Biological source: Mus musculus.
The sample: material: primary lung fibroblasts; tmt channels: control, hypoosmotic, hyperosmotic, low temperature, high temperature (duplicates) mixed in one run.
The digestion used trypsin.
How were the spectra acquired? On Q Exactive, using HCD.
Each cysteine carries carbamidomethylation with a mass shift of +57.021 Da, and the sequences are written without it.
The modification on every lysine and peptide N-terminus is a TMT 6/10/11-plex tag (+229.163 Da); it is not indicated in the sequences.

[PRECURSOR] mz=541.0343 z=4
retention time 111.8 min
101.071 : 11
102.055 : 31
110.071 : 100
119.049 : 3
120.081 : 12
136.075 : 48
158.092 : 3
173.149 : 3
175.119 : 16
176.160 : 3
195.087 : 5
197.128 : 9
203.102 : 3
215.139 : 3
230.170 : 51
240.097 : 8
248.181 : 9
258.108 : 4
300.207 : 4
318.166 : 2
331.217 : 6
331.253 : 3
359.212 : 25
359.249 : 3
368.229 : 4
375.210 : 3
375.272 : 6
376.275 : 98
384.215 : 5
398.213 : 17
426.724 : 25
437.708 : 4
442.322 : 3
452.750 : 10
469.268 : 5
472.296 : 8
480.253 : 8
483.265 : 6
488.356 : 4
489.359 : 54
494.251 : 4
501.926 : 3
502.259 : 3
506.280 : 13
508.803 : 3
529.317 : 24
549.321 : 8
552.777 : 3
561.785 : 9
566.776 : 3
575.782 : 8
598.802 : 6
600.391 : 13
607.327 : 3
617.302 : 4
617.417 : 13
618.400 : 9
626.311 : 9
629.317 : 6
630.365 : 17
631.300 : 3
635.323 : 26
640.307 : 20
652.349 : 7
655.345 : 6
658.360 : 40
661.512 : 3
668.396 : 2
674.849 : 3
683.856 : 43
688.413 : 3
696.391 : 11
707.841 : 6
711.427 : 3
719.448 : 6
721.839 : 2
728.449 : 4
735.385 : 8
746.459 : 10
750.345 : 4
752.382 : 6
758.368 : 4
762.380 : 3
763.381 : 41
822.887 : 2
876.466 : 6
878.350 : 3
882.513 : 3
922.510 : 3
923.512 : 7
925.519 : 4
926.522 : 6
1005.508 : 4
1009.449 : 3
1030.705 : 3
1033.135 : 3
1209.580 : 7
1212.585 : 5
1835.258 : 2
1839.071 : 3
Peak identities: nothing assigned
Assignment: not identified
Measured neutral mass: 2160.108 Da